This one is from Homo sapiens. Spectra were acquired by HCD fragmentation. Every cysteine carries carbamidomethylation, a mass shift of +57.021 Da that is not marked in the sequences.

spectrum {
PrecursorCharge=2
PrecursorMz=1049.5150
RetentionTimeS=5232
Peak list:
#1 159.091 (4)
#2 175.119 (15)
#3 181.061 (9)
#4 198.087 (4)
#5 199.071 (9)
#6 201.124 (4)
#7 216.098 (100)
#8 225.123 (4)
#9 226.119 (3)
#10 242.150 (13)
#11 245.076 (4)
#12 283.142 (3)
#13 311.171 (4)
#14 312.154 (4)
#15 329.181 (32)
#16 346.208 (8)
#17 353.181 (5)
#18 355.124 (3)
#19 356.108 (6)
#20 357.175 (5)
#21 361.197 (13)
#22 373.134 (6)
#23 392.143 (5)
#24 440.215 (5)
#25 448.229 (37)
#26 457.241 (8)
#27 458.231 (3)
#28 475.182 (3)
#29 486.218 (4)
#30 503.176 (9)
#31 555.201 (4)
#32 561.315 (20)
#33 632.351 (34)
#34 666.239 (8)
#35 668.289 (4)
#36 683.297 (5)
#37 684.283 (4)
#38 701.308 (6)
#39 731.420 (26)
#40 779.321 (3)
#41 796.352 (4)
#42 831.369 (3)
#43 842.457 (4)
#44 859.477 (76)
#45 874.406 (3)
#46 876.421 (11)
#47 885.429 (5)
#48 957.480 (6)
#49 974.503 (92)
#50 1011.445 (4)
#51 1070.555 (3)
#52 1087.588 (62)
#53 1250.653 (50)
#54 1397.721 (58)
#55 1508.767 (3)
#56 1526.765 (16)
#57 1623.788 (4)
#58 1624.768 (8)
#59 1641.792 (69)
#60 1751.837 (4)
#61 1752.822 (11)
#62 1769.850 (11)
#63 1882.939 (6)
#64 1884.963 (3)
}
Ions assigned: 175.119 y1 +R, 361.197 y2 +W, 448.229 y3 +S, 561.315 y4 +L, 632.351 y5 +A, 731.420 y6 +V, 859.477 y7 +Q, 974.503 y8 +D, 1087.588 y9 +L, 1250.653 y10 +Y, 1397.721 y11 +F, 1526.765 y12 +E, 1641.792 y13 +N(deam), 1769.850 y14 +Q, 885.429 y14^2+, 1882.939 y15 +L, 216.098 b2 +SQ, 329.181 b3 +L, 457.241 b4 +Q, 701.308 b6 +N(deam)E, 1011.445 b8 +FY, 842.457 y7-NH3, 957.480 y8-NH3, 1070.555 y9-NH3, 1508.767 y12-H2O, 1623.788 y13-H2O, 1624.768 y13-NH3, 1751.837 y14-H2O, 1752.822 y14-NH3, 876.421 y14-H2O^2+, 198.087 b2-H2O, 199.071 b2-NH3, 311.171 b3-H2O, 312.154 b3-NH3, 440.215 b4-NH3, 683.297 b6-H2O, 684.283 b6-NH3, 201.124 int. LS, 242.150 int. QL, 245.076 int. N(deam)E, 355.124 int. QN(deam)E-H2O, 357.175 int. LQN(deam), 373.134 int. QN(deam)E, 392.143 int. N(deam)EF, 486.218 int. LQN(deam)E, 159.091 immonium W
Proposed sequence: SQLQN(deam)EFYLDQVALSWR
Chance of being right: 0.99
Modifications: deamidation on N5
Theoretical neutral mass: 2097.0167 Da
Precursor error: -0.6 ppm
Matched intensity: 91%
Protein: Collagen alpha-2(VI) chain (COL6A2, P12110)